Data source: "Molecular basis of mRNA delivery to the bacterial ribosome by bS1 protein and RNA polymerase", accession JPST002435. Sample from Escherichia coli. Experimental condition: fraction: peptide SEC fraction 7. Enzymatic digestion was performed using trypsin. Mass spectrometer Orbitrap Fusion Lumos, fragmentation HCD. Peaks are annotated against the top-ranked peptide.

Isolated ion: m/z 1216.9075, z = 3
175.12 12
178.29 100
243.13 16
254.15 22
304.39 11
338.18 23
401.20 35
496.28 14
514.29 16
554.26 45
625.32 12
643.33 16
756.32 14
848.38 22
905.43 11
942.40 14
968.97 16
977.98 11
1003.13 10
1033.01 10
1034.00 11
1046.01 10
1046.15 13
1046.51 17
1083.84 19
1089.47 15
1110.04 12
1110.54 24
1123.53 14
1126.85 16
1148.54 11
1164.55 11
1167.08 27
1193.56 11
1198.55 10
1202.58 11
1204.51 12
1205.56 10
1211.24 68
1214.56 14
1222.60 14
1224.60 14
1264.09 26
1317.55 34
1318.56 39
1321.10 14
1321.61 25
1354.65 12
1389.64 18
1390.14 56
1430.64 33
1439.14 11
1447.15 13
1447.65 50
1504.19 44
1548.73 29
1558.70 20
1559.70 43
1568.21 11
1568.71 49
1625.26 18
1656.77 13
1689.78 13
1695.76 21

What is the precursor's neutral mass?
3647.701 Da; that is (m/z − 1.00728) times 3.

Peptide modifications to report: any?
No, none.

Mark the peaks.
{"175.12": "y1+ +R", "338.18": "y2+ +Y", "554.26": "y4+ +SE", "756.32": "y6+ +SD", "942.40": "y7+ +W", "1089.47": "y8+ +F", "1317.55": "y10+ +NN", "1430.64": "y11+ +I", "1558.70": "y12+ +Q", "1695.76": "y13+ +H", "848.38": "y13++", "968.97": "y15++ +KL", "1148.54": "y18++ +TEE", "1321.10": "y21++ +DVM", "1389.64": "y22++ +H", "1447.15": "y23++ +D", "1568.21": "y25++ +EI", "401.20": "b4+", "514.29": "b5+ +I", "643.33": "b6+ +E", "1123.53": "b10+", "1222.60": "b11+ +V", "1046.01": "b18++", "1110.04": "b19++ +Q", "1559.70": "y25-NH3++", "254.15": "b3-H2O+", "496.28": "b5-H2O+", "625.32": "b6-H2O+", "1211.24": "p-NH3+++", "243.13": "internal-IE", "1046.51": "b18++ 13C", "1110.54": "b19++ 13C", "1318.56": "y10+ 13C", "1321.61": "y21++ 13C", "1390.14": "y22++ 13C"}

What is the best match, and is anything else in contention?
ASIEIEIDHDVMTEEKLHQINNFWSDSEYR
Confidence: confident

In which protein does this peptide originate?
Single stranded DNA-binding protein (ECs_1179, A0A0H3JDB0), residues 15 to 44 (other genes whose proteins hold it: 2).